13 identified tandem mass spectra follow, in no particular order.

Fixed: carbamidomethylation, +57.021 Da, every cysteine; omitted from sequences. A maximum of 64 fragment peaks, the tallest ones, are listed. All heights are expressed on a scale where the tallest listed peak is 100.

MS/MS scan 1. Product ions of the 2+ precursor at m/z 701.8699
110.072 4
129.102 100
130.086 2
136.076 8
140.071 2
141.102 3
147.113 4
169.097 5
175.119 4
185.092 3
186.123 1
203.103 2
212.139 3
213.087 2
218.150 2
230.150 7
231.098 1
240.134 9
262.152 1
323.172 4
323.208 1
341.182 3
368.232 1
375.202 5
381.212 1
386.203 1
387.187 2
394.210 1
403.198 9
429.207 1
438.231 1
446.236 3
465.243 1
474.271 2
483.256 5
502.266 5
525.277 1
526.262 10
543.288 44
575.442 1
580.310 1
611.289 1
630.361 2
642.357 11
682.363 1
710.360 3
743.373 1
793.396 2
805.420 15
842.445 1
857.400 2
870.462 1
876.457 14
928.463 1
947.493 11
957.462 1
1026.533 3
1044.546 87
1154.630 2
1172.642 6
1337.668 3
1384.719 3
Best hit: ETKPAAYVPPSSR
Probability correct: 0.99
Peak annotations: 136.076 is imm Y, 141.102 is int PA-CO, 169.097 is int PA, 175.119 is y1, 185.092 is int PS, 203.103 is a2, 212.139 is int TK-H2O, 213.087 is b2-H2O, 230.150 is int TK, 231.098 is b2, 240.134 is int PAA, 262.152 is y2, 341.182 is b3-H2O, 368.232 is int KPAA, 381.212 is int VPPS, 394.210 is y7-H2O^2, 403.198 is int PAAY, 429.207 is y4-NH3, 438.231 is b4-H2O, 446.236 is y4, 465.243 is y9-H2O^2, 502.266 is int PAAYV, 525.277 is y5-H2O, 526.262 is y5-NH3, 543.288 is y5, 580.310 is b6-H2O, 642.357 is y6, 743.373 is b7-H2O, 805.420 is y7, 842.445 is b8-H2O, 876.457 is y8, 947.493 is y9, 1026.533 is y10-H2O, 1044.546 is y10, 1154.630 is y11-H2O, 1172.642 is y11

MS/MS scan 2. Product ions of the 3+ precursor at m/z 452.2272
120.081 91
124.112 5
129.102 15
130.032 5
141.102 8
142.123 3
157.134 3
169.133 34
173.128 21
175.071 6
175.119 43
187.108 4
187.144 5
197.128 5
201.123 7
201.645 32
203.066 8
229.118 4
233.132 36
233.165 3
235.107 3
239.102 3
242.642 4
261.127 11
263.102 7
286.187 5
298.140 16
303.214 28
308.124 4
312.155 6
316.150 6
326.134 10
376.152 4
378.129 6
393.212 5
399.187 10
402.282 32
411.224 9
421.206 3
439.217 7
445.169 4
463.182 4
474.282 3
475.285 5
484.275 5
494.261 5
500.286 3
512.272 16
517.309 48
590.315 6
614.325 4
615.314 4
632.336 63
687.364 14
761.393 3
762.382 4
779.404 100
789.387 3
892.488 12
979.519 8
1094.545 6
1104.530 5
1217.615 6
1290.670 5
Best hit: M[Oxidation]LDSIFDDVKR
Probability correct: 0.99
Peak annotations: 120.081 is imm F, 173.128 is int SI-CO, 175.071 is int DS-CO, 175.119 is y1, 197.128 is b2-CH4SO, 201.123 is int SI, 201.645 is y3^2, 203.066 is int DS, 229.118 is int LD, 233.132 is a2, 235.107 is int FD-CO, 261.127 is b2, 263.102 is int FD, 286.187 is y2-NH3, 298.140 is int LDS-H2O, 303.214 is y2, 312.155 is b3-CH4SO, 316.150 is int LDS, 376.152 is b3, 378.129 is int FDD, 399.187 is b4-CH4SO, 402.282 is y3, 463.182 is b4, 500.286 is y4-NH3, 512.272 is b5-CH4SO, 517.309 is y4, 614.325 is y5-H2O, 615.314 is y5-NH3, 632.336 is y5, 761.393 is y6-H2O, 762.382 is y6-NH3, 779.404 is y6, 892.488 is y7, 979.519 is y8, 1094.545 is y9

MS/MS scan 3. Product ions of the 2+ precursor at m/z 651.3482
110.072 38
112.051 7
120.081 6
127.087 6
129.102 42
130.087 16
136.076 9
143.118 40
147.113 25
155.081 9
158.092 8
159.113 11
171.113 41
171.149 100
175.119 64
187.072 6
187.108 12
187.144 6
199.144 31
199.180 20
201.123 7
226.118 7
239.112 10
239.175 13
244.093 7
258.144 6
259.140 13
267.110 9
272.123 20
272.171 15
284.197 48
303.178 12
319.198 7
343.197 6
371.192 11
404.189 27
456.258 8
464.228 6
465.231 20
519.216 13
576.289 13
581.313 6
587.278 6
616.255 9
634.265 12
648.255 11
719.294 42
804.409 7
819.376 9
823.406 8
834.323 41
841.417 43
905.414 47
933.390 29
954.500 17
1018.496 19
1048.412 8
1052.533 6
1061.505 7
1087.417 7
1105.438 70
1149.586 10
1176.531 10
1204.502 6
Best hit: GLLISNM[Oxidation]THTAK
Probability correct: 0.99
Peak annotations: 110.072 is imm H, 129.102 is y1-H2O, 130.087 is y1-NH3, 143.118 is a2, 147.113 is y1, 171.113 is b2, 201.123 is y2-NH3, 284.197 is b3, 319.198 is y3, 456.258 is y4, 841.417 is y8-CH4SO, 905.414 is y8, 954.500 is y9-CH4SO, 1018.496 is y9

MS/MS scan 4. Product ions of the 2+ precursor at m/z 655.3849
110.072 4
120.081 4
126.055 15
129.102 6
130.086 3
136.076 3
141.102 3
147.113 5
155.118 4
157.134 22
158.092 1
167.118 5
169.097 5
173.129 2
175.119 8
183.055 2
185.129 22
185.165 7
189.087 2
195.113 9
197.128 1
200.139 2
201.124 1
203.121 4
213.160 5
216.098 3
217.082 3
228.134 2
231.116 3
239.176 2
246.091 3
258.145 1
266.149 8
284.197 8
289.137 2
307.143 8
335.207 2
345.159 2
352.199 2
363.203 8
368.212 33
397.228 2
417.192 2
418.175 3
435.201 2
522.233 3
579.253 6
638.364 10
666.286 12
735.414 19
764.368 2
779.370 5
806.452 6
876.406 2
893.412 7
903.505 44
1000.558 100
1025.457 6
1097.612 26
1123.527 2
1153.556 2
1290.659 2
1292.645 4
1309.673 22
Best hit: VLPPPAPPTAPPR
Probability correct: 0.99
Peak annotations: 141.102 is int PA-CO, 158.092 is y1-NH3, 167.118 is int PP-CO, 169.097 is int PA, 175.119 is y1, 185.165 is a2, 195.113 is int PP, 213.160 is b2, 266.149 is int PPA, 352.199 is y3-NH3, 363.203 is int PPPA, 368.212 is y7^2, 638.364 is y6, 735.414 is y7, 806.452 is y8, 903.505 is y9, 1000.558 is y10, 1097.612 is y11

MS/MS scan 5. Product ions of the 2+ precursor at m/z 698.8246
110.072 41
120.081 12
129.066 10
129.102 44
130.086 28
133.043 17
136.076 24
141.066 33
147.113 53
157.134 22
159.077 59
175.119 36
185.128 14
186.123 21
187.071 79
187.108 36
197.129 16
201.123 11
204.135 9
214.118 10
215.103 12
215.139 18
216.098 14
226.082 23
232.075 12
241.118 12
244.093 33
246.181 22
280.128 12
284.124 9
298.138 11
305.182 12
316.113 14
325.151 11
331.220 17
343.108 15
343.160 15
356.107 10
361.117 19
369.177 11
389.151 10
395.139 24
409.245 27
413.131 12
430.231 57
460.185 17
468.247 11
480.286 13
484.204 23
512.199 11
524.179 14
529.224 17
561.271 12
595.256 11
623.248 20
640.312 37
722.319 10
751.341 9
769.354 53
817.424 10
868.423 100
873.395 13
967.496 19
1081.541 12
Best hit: GEENVVECAYVK
Probability correct: 0.99
Peak annotations: 129.102 is y1-H2O, 130.086 is y1-NH3, 133.043 is imm C(cam), 136.076 is imm Y, 147.113 is y1, 159.077 is a2, 186.123 is int NV-CO, 187.071 is b2, 214.118 is int NV, 216.098 is int EN-CO, 226.082 is int EN-H2O, 232.075 is int CA, 244.093 is int EN, 246.181 is y2, 316.113 is b3, 325.151 is int ENV-H2O, 343.108 is int ECA-H2O, 343.160 is int ENV, 361.117 is int ECA, 389.151 is int VEC, 395.139 is int CAY, 409.245 is y3, 413.131 is b4-NH3, 460.185 is int VECA, 480.286 is y4, 512.199 is b5-NH3, 524.179 is int ECAY, 529.224 is b5, 640.312 is y5, 751.341 is y6-H2O, 769.354 is y6, 868.423 is y7, 967.496 is y8, 1081.541 is y9

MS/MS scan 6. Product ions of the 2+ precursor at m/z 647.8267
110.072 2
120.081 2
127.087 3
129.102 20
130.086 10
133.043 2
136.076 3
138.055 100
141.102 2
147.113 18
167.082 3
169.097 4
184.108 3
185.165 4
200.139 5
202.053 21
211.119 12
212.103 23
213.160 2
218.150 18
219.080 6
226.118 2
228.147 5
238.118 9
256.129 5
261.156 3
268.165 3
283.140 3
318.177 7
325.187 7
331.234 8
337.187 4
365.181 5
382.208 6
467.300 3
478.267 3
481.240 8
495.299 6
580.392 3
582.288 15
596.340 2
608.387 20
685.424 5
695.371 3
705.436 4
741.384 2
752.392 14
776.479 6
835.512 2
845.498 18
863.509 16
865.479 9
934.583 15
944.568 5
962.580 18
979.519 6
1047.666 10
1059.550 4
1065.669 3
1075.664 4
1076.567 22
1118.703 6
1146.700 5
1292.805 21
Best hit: AM[Oxidation]PNLGITYGNK
Probability correct: 0.99
Peak annotations: 129.102 is y1-H2O, 130.086 is y1-NH3, 136.076 is imm Y, 147.113 is y1, 219.080 is b2, 261.156 is y2, 318.177 is y3, 325.187 is int PNL, 382.208 is int PNLG, 481.240 is y4, 582.288 is y5, 596.340 is int PNLGIT, 695.371 is y6, 752.392 is y7, 865.479 is y8, 979.519 is y9, 1059.550 is y10-NH3, 1076.567 is y10

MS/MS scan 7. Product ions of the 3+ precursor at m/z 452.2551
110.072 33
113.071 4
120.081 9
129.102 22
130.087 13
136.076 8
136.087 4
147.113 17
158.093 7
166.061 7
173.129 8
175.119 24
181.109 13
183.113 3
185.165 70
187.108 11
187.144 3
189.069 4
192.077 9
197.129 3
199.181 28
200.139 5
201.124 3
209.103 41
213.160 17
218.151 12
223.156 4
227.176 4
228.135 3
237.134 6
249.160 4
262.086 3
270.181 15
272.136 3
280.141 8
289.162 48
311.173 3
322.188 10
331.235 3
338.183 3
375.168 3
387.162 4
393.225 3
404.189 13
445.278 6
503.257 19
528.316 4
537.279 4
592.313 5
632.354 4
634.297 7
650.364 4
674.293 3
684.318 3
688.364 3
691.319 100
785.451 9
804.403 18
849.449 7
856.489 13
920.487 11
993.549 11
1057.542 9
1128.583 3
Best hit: LIAHAGSLM[Oxidation]NLAK
Probability correct: 0.99
Peak annotations: 110.072 is imm H, 129.102 is y1-H2O, 130.087 is y1-NH3, 147.113 is y1, 199.181 is a2, 200.139 is y2-H2O, 201.124 is y2-NH3, 218.151 is y2, 227.176 is b2, 280.141 is int AHA, 322.188 is int IAH, 331.235 is y3, 375.168 is int LM[Oxidation]N, 393.225 is int IAHA, 445.278 is y4, 528.316 is y5-CH4SO, 592.313 is y5, 632.354 is b7-H2O, 650.364 is b7, 688.364 is y6-NH3, 785.451 is y8-CH4SO, 849.449 is y8, 856.489 is y9-CH4SO, 920.487 is y9, 993.549 is y10-CH4SO, 1057.542 is y10, 1128.583 is y11

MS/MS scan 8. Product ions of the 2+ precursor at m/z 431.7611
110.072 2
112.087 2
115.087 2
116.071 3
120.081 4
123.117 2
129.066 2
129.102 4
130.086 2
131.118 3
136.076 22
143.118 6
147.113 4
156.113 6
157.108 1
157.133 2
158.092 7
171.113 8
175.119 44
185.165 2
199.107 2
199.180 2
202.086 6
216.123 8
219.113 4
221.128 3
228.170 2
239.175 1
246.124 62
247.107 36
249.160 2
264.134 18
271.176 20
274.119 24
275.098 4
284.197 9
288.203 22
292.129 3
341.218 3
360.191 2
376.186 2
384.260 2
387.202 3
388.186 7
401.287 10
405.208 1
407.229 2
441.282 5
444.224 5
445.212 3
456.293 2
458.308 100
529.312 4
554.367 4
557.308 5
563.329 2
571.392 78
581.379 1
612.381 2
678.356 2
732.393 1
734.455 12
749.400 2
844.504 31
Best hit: QYLGIIR
Probability correct: 0.99
Peak annotations: 112.087 is imm R-NH3, 136.076 is imm Y, 143.118 is int LG-CO, 157.108 is y1-H2O, 158.092 is y1-NH3, 171.113 is int LG, 175.119 is y1, 264.134 is a2, 271.176 is y2-NH3, 274.119 is b2-H2O, 284.197 is int LGI, 288.203 is y2, 292.129 is b2, 384.260 is y3-NH3, 387.202 is b3-H2O, 388.186 is b3-NH3, 401.287 is y3, 441.282 is y4-NH3, 444.224 is b4-H2O, 445.212 is b4-NH3, 458.308 is y4, 554.367 is y5-NH3, 557.308 is b5-H2O, 571.392 is y5, 734.455 is y6

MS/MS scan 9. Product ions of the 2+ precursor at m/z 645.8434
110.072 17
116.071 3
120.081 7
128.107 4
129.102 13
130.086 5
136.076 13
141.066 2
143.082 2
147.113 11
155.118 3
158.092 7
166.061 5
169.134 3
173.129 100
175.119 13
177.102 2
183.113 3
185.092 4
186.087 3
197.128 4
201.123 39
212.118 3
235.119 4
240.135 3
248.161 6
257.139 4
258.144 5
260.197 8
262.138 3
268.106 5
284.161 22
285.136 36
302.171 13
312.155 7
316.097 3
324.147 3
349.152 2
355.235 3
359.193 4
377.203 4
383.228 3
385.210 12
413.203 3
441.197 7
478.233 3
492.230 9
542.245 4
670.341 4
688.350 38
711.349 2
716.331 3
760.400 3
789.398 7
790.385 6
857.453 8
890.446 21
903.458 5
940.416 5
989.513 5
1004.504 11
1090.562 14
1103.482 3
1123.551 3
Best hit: TVTVTTPVDETK
Probability correct: 0.99
Peak annotations: 129.102 is y1-H2O, 130.086 is y1-NH3, 147.113 is y1, 169.134 is int PV-CO, 173.129 is a2, 183.113 is b2-H2O, 197.128 is int PV, 201.123 is b2, 248.161 is y2, 284.161 is b3-H2O, 302.171 is b3, 312.155 is int PVD, 359.193 is y3-H2O, 377.203 is y3, 383.228 is b4-H2O, 413.203 is int TPVD, 441.197 is int PVDE, 492.230 is y4, 542.245 is int PVDET, 670.341 is y6-H2O, 688.350 is y6, 789.398 is y7, 890.446 is y8, 989.513 is y9, 1090.562 is y10

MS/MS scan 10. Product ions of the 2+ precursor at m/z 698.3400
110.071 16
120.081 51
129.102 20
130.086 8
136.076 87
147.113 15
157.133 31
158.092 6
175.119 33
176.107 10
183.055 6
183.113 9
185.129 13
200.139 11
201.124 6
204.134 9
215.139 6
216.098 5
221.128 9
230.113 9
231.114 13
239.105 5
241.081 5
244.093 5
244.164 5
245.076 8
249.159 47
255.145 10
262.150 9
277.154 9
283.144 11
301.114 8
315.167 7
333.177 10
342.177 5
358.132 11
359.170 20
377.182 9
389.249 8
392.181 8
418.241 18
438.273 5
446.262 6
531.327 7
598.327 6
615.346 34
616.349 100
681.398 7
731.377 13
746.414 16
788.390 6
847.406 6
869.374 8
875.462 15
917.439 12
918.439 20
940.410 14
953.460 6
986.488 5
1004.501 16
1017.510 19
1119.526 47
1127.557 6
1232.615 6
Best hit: YLDEEQSIGVSR
Probability correct: 0.99
Peak annotations: 136.076 is imm Y, 158.092 is y1-NH3, 175.119 is y1, 249.159 is a2, 262.150 is y2, 277.154 is b2, 392.181 is b3, 418.241 is y4, 531.327 is y5, 746.414 is y7, 875.462 is y8, 986.488 is y9-H2O, 1004.501 is y9, 1119.526 is y10, 1232.615 is y11

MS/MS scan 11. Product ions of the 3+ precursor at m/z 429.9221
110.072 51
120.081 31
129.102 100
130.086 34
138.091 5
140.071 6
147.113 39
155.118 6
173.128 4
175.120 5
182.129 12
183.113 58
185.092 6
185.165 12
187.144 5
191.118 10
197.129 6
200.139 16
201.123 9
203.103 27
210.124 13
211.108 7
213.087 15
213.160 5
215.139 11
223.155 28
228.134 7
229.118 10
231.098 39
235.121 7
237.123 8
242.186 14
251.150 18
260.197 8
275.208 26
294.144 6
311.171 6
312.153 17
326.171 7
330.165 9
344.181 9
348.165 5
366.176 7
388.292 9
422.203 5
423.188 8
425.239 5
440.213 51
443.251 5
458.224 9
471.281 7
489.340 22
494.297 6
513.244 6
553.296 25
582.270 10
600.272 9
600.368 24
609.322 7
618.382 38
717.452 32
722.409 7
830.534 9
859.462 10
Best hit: QVTEIVETLKK
Probability correct: 0.99
Peak annotations: 129.102 is y1-H2O, 130.086 is y1-NH3, 147.113 is y1, 200.139 is a2, 210.124 is b2-H2O, 211.108 is b2-NH3, 228.134 is b2, 275.208 is y2, 311.171 is b3-H2O, 312.153 is b3-NH3, 326.171 is int TEI-H2O, 330.165 is int VTE, 344.181 is int TEI, 388.292 is y3, 440.213 is b4-H2O, 443.251 is int VTEI, 458.224 is b4, 489.340 is y4, 553.296 is b5-H2O, 600.368 is y5-H2O, 618.382 is y5, 717.452 is y6, 830.534 is y7

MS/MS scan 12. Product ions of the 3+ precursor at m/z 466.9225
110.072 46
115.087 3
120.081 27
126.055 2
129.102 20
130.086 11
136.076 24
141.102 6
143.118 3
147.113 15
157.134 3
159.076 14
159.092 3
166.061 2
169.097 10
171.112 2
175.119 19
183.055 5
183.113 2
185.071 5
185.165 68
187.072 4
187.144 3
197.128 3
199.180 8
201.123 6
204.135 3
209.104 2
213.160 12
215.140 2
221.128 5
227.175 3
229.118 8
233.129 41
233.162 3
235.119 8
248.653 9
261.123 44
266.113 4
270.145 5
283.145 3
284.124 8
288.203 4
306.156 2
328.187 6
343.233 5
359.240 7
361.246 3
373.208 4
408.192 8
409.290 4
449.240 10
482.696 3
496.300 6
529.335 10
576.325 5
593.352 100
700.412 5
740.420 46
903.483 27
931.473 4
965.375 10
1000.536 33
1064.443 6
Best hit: VIDAPYFPHALR
Probability correct: 0.99
Peak annotations: 110.072 is imm H, 120.081 is imm F, 136.076 is imm Y, 141.102 is int AP-CO, 159.076 is int DA-CO, 169.097 is int AP, 175.119 is y1, 185.165 is a2, 187.072 is int DA, 201.123 is int ID-CO, 209.104 is int HA, 213.160 is b2, 229.118 is int ID, 233.129 is int PY-CO, 235.119 is int PH, 248.653 is y4^2, 261.123 is int PY, 284.124 is int DAP, 288.203 is y2, 306.156 is int PHA, 328.187 is b3, 359.240 is y3, 408.192 is int PYF, 496.300 is y4, 576.325 is y5-NH3, 593.352 is y5, 740.420 is y6, 903.483 is y7, 1000.536 is y8

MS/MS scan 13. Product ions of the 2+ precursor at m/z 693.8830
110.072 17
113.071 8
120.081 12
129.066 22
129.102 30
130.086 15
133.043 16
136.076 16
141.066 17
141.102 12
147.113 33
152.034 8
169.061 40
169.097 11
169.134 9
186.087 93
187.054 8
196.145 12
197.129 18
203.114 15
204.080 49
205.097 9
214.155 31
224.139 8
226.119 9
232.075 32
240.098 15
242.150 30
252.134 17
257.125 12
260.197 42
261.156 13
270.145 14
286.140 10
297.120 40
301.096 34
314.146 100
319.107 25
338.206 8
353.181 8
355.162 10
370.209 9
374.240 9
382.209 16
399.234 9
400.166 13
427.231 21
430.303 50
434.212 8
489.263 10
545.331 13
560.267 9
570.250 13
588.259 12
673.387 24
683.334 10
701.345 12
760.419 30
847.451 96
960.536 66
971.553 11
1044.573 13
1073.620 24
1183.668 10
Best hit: GQQILSSGADGLLK
Probability correct: 0.99
Peak annotations: 129.066 is int GA, 129.102 is y1-H2O, 130.086 is y1-NH3, 147.113 is y1, 169.061 is b2-NH3, 186.087 is b2, 214.155 is int QI-CO, 242.150 is int QI, 257.125 is int QQ, 260.197 is y2, 286.140 is int DGL, 297.120 is b3-NH3, 314.146 is b3, 370.209 is int QQI, 399.234 is a4, 427.231 is b4, 430.303 is y4, 545.331 is y5, 673.387 is y7, 760.419 is y8, 847.451 is y9, 960.536 is y10, 1073.620 is y11, 1183.668 is y12-H2O

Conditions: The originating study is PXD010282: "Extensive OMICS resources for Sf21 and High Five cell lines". Organisms in this study: Spodoptera frugiperda and Trichoplusia ni. Protease used: trypsin. Peaks come from MaxQuant's processed lists, in which most multiply charged fragments are given as 1+.